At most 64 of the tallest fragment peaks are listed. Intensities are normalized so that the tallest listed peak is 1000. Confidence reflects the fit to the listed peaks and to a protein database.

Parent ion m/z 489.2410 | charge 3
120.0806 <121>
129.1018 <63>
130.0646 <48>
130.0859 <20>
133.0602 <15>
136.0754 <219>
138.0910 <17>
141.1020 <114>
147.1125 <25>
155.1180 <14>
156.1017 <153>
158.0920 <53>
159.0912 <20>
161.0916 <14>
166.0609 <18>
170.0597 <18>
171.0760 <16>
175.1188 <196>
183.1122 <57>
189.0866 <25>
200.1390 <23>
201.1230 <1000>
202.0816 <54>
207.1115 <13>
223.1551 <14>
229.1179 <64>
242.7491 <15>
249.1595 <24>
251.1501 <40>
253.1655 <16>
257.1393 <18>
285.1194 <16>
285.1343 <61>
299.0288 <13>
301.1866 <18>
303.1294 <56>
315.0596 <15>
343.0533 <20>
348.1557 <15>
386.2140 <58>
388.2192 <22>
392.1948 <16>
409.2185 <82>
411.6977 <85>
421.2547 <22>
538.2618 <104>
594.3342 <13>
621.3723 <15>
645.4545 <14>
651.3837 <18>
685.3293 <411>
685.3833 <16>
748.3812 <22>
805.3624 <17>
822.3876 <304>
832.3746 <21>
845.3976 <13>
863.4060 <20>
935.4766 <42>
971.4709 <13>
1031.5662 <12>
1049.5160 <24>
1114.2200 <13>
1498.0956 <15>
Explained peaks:
y1 +R: 175.1188
y3 +AY: 409.2185
y4 +E: 538.2618
y5 +F: 685.3293
y6 +H: 822.3876
y6(2+): 411.6977
y7 +I: 935.4766
y8 +N: 1049.5160
b2 +DI: 229.1179
y1-17: 158.0920
y3-17: 392.1948
y6-17: 805.3624
a2: 201.1230
int TS-28: 161.0916
int TS-18: 171.0760
int TS: 189.0866
int SN: 202.0816
int IH-28: 223.1551
int IH: 251.1501
int HF-28: 257.1393
int TSN-18: 285.1194
int HF: 285.1343
int TSN: 303.1294
int FEA: 348.1557
imm. F: 120.0806
imm. Y: 136.0754
Proposed sequence: DITSNIHFEAYR [0.99]
Calculated mass: 1464.6997 Da; Precursor mass error: +1.0 ppm; Backbone bonds with an ion: 8 of 11; Species: Mus musculus; Neutral mass: 1464.701 Da; Residues whose order the peaks leave open: D1-I2, T3-S4, A10-Y11

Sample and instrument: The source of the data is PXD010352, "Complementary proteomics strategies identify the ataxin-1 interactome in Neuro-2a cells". Species sampled: Mus musculus. Experimental condition: strain: Neuro-2a; material: cell lysate pulldown; genotype: GFP-ataxin-1[85Q] expression; treatment: arsenite; dose: 300 uM; time: 1 h arsenite after 24 h transfection; extract: GFP-trap pulldown. Proteins were cut into peptides with trypsin. Acquired on Q Exactive.